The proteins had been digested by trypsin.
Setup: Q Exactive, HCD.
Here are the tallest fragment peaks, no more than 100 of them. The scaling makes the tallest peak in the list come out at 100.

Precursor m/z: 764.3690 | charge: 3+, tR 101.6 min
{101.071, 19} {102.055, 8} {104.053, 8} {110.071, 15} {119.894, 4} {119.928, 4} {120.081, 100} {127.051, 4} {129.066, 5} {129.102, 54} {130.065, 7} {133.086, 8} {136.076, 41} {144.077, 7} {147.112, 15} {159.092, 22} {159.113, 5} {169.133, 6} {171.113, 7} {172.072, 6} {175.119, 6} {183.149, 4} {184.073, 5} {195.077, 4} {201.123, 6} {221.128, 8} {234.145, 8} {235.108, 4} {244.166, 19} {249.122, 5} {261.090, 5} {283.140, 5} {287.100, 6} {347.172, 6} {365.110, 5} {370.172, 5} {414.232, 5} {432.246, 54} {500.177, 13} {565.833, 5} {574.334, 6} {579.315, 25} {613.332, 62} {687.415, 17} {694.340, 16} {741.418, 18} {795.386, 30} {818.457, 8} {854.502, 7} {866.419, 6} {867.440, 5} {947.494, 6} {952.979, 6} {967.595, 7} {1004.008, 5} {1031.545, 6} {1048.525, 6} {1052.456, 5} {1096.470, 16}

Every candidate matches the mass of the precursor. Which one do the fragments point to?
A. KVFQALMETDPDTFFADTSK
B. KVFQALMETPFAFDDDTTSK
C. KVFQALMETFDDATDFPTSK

Candidate C: KVFQALMETFDDATDFPTSK.

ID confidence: almost certain, 99%
Assigned peaks: y1 at 147.11; y2 at 234.15; y4 at 432.25; y5 at 579.32; y6 at 694.34; y7 at 795.39; y8 at 866.42; y10 at 1096.47; b5 at 574.33; b6 at 687.42; b7 at 818.46; b8 at 947.49; y1-H2O at 129.10; y3-H2O²⁺ at 159.09; y4-H2O at 414.23; internal-TF-CO at 221.13; internal-TF at 249.12; internal-ME at 261.09; internal-FQA at 347.17; imm(Q) at 101.07; imm(E) at 102.06; imm(M) at 104.05; imm(F) at 120.08